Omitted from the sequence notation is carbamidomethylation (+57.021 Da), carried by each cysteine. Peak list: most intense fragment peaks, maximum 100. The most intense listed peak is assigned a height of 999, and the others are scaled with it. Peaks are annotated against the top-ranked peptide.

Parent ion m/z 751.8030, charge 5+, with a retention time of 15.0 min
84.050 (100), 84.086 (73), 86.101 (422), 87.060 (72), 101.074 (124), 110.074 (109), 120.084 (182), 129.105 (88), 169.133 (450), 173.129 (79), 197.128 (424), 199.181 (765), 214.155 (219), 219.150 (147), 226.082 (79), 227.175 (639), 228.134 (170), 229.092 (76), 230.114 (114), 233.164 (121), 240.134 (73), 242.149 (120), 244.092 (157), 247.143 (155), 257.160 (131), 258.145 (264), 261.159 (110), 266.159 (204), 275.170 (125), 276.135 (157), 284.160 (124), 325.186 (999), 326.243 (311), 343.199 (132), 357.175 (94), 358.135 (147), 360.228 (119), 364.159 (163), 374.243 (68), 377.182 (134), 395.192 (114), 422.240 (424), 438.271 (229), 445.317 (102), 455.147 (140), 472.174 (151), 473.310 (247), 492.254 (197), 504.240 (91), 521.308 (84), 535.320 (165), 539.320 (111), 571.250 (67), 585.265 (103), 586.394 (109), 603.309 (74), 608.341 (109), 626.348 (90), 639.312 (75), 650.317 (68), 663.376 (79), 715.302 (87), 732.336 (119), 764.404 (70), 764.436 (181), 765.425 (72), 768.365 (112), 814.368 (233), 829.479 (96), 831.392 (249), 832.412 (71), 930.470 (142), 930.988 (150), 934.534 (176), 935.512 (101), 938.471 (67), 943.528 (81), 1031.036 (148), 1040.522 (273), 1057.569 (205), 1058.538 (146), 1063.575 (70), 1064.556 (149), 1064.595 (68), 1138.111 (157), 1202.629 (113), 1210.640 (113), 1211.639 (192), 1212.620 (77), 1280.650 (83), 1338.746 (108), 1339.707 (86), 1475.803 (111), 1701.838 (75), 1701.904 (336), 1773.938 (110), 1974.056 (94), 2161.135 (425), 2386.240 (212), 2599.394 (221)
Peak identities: 275.170 is y2 | 422.240 is y3 | 535.320 is y4 | 663.376 is y5 | 764.436 is y6 | 934.534 is y8 | 1063.575 is y9 | 1210.640 is y10 | 1338.746 is y11 | 1475.803 is y12 | 1701.904 is y14 | 930.470 is y16^2+ | 2161.135 is y19 | 227.175 is b2 | 326.243 is b3 | 473.310 is b4 | 586.394 is b5 | 829.479 is b7 | 943.528 is b8 | 1057.569 is b9 | 257.160 is y2-H2O | 258.145 is y2-NH3 | 1040.522 is b9-NH3 | 199.181 is a2 | 445.317 is a4 | 325.186 is internal PVQ | 343.199 is internal QLT | 357.175 is internal LNE | 358.135 is internal NEN | 360.228 is internal IVF | 364.159 is internal PEH | 438.271 is internal PVQL | 472.174 is internal NENN | 492.254 is internal PEHK | 539.320 is internal PVQLT | 626.348 is internal PVQLTS | 768.365 is internal PEHKFE | 110.074 is immonium H | 120.084 is immonium F | 1211.639 is y10 isotope
Peptide: LIVFLNENNVPVQLTSISAPEHKFEGLTQIFQK at M+1
Certainty: weak, 55%

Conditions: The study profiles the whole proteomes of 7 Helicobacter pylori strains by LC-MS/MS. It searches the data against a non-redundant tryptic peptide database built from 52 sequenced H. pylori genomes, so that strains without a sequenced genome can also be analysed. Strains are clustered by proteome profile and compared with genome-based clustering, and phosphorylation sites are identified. Sample details: organism: Helicobacter pylori. The peptides result from digestion with trypsin.